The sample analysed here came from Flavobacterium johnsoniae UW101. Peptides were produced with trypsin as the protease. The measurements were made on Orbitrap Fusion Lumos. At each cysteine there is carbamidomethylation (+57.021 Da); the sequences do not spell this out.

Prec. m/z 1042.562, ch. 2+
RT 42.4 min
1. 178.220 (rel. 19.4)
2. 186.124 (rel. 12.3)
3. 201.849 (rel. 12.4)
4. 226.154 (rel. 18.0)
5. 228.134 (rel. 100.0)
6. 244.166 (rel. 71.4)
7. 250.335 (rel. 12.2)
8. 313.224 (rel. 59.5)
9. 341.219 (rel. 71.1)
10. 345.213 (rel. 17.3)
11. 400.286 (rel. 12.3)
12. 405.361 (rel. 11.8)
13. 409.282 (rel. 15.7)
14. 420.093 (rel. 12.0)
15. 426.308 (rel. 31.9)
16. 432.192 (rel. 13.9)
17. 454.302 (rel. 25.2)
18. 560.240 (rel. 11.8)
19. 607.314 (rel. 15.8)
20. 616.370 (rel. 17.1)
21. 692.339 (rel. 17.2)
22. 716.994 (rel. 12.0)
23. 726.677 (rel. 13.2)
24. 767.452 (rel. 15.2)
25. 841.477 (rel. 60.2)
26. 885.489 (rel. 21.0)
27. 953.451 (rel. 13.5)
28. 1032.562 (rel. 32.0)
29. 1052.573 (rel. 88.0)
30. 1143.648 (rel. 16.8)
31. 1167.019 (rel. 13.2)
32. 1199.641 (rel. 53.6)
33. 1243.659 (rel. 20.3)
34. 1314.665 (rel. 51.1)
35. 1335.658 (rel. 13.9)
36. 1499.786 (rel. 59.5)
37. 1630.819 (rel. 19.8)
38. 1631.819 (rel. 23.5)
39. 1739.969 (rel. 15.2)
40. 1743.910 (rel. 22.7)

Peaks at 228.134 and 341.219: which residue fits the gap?
For a gap of 113.085, the match is leucine or isoleucine (L/I), with residue mass 113.084.

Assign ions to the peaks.
ion	m/z
y2 +PK	244.166
y3 +T	345.213
y6 +GLT	616.370
y8 +PQ	841.477
y10 +PN	1052.573
y11 +F	1199.641
y12 +D	1314.665
y14 +GK	1499.786
y15 +M	1630.819
y16 +L	1743.910
b3 +GGL	228.134
b4 +I	341.219
b5 +L	454.302
b9	885.489
b10 +F	1032.562
b12 +PN	1243.659
y2-H2O	226.154
a4	313.224
a5	426.308
int(GK)	186.124
int(MGKD)	432.192
y15 isotope	1631.819

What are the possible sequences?
GGLILMGKDFPNPQGLTTPK
How sure: 99%

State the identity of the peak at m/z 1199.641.
The signal at m/z 1199.641 is annotated y11: the last 11 residues (FPNPQGLTTPK), charge 1+.